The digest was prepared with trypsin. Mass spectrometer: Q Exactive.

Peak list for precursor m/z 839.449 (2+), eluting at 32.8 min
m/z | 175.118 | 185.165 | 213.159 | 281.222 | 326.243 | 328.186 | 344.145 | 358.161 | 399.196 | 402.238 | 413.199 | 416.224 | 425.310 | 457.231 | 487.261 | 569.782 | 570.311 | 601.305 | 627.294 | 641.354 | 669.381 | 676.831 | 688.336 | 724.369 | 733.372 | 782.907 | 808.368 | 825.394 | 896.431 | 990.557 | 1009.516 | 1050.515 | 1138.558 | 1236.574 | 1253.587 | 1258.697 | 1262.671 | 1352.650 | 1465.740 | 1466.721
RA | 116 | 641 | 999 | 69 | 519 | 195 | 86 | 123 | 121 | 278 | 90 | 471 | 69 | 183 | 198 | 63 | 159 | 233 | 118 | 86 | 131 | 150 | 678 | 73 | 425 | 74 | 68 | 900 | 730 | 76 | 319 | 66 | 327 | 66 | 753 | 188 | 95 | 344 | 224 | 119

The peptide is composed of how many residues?
Length: 16 residues.

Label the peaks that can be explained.
175.118: y1 +R, 416.224: y4 +PGS, 487.261: y5 +A, 601.305: y6 +N, 688.336: y7 +S, 825.394: y8 +H, 413.199: y8++, 896.431: y9 +A, 1009.516: y10 +L, 1138.558: y11 +E, 569.782: y11++, 1253.587: y12 +D, 627.294: y12++, 1352.650: y13 +V, 676.831: y13++, 1465.740: y14 +L, 733.372: y14++, 782.907: y15++ +V, 213.159: b2 +LV, 326.243: b3 +L, 425.310: b4 +V, 669.381: b6 +DE, 990.557: b9 +LAH, 1262.671: b12 +SNA, 399.196: y4-NH3, 808.368: y8-NH3, 724.369: y14-H2O++, 185.165: a2, 328.186: int. LVD, 344.145: int. VDE, 358.161: int. DEL, 457.231: int. LVDE

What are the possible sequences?
LVLVDELAHSNAPGSR - 99%

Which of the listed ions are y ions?
y1, y4, y5, y6, y7, y8, y9, y10, y11, y12, y13, y14 and y15.

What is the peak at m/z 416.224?
Assignment for m/z 416.224: y4, i.e. the last 4 residues (PGSR), charge 1+.

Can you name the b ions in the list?
b2, b3, b4, b6, b9 and b12.

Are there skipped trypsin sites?
No missed cleavages.